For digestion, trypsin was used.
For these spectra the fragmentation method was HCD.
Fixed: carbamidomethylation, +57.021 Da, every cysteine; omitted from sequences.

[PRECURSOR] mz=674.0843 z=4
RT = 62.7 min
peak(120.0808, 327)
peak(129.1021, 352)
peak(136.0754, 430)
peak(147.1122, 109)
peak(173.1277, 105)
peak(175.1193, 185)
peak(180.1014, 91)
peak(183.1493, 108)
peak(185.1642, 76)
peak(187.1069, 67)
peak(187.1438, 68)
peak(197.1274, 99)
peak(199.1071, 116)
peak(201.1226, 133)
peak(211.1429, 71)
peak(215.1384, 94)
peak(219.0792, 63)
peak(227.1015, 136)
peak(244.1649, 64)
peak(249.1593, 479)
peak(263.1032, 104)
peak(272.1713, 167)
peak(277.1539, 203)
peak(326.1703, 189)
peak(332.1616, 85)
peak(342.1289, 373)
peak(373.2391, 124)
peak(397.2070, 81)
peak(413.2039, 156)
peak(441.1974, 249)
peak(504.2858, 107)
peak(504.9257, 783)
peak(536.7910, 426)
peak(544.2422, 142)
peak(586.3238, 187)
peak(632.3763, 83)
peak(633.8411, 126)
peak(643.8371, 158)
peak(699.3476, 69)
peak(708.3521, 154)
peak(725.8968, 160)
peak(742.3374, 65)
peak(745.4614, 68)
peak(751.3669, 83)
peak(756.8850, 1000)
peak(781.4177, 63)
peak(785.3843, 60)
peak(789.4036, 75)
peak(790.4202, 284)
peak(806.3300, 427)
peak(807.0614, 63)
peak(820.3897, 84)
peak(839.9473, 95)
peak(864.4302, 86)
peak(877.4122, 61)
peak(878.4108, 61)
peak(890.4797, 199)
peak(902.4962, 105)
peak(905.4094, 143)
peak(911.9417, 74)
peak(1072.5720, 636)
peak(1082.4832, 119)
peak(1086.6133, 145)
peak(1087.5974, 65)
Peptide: IYPLDAM[Oxidation]FDVPEDVPDDIKSNKR (near certain)
Chemical formula: C119H185N29O40S
Error: +1.0 ppm
Explained intensity: 65%
Cleavages seen: 12 of 22
Neutral mass: 2692.308 Da
Fragment annotation: 175.1193 y1, 504.2858 y4, 632.3763 y5, 745.4614 y6, 373.2391 y6^2, 249.1593 y6^3, 1072.5720 y9, 536.7910 y9^2, 586.3238 y10^2, 643.8371 y11^2, 708.3521 y12^2, 756.8850 y13^2, 504.9257 y13^3, 277.1539 b2, 820.3897 b7, 1082.4832 b9, 699.3476 y12-H2O^2, 183.1493 int PL-CO, 197.1274 int VP, 199.1071 int PE-CO, 211.1429 int PL, 219.0792 int AM[Oxidation], 227.1015 int PE, 263.1032 int FD, 326.1703 int PLD, 342.1289 int PED, 397.2070 int PLDA, 441.1974 int DVPE, 544.2422 int PLDAM[Oxidation], 120.0808 immonium F, 136.0754 immonium Y